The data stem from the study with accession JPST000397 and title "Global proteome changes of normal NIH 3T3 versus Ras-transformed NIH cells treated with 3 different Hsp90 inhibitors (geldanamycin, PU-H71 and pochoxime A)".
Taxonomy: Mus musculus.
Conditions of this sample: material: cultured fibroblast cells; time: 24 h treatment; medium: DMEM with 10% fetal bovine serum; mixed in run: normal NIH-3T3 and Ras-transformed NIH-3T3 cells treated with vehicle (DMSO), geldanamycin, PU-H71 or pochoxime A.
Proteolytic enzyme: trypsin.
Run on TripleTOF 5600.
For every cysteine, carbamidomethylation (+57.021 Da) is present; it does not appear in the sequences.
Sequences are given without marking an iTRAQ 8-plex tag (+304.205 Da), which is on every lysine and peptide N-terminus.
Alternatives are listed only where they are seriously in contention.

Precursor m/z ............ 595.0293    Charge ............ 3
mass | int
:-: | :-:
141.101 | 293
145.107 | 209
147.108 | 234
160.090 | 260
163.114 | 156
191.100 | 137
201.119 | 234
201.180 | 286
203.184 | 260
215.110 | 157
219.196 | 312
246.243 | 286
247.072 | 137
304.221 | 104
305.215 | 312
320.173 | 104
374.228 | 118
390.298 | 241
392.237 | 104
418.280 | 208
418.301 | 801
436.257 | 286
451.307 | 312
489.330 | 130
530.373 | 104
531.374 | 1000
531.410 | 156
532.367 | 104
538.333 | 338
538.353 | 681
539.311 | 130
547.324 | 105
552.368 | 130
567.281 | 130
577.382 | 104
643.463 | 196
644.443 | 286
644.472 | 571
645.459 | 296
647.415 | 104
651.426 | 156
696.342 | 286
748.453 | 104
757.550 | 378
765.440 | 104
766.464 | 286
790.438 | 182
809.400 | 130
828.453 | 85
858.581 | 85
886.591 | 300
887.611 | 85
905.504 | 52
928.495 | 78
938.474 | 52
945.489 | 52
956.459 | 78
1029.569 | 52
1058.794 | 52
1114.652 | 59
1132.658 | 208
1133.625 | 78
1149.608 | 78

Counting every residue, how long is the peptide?
Residues: 10.

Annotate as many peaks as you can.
{"tag ion": 305.215, "a1": 390.298, "b1": 418.301, "b2": 531.374, "y2": 538.353, "b3": 644.472, "y3": 651.426, "y4-H2O": 748.453, "b4": 757.550, "y4": 766.464, "b5": 886.591, "b7-H2O": 1114.652, "b7": 1132.658}

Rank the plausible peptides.
ILILEMDISK - confident, 99%

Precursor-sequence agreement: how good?
Taking 595.0335 as the calculated m/z, the error equals -7.0 ppm.

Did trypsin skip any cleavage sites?
None.

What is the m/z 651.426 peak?
The signal at m/z 651.426 corresponds to y3, namely the last 3 residues (ISK), charge 1+.